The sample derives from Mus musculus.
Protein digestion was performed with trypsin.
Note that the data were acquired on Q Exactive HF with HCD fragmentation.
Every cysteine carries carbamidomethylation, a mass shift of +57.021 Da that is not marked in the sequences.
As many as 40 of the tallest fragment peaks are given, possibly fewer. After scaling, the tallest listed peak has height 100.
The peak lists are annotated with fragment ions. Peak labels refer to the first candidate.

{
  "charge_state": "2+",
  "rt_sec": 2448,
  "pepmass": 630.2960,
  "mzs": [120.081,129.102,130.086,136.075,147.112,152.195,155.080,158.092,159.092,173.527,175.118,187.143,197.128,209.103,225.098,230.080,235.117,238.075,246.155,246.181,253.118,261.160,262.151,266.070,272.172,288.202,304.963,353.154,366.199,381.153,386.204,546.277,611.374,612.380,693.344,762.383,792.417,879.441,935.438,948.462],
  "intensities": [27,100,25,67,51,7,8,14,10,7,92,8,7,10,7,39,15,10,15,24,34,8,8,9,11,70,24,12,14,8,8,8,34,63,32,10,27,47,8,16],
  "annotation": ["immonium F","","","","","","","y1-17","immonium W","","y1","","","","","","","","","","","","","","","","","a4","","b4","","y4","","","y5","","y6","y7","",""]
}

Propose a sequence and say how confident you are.
  GDAHSVFWQGR | 0.99

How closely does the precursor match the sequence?
That is an error of -5.5 ppm, since the calculated m/z is 630.2994.